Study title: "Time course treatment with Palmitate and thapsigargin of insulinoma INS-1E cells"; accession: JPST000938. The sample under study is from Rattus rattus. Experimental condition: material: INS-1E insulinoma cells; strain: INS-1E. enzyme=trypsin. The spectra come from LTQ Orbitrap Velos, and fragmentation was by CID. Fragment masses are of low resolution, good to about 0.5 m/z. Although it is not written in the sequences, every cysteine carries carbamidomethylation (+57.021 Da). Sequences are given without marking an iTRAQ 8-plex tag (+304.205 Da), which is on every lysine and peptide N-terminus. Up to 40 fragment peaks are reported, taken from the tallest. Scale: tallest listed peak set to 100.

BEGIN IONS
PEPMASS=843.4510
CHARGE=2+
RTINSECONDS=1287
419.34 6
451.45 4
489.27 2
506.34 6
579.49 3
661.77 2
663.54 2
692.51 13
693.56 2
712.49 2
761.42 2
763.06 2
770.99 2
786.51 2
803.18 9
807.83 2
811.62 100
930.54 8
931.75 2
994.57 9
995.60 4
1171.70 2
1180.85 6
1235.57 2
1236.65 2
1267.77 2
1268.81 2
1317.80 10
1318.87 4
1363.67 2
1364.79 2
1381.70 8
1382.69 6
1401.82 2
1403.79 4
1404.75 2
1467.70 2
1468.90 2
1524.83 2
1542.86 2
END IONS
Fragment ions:
y(1): 451.45
y(3): 579.49
y(4): 692.51
y(8): 1180.85
y(9): 1267.77
b(1): 419.34
b(2): 506.34
b(6): 994.57
b(9): 1235.57
y(4)+i: 693.56
b(6)+i: 995.60
b(9)+i: 1236.65
Top candidate: NSPM[+15.9949]EDLGAK
Conf.: very high, 99%
Modifications: oxidation on M4; Chemical formula: C57[13C]14H120N18[15N]2O24S; Monoisotopic mass: 1684.8915 Da; Error: -2.4 ppm; Matched intensity: 24%; Bonds covered: 5 of 9; Observed mass: 1684.887 Da; Residues whose order the peaks leave open: P3-D6, G8-A9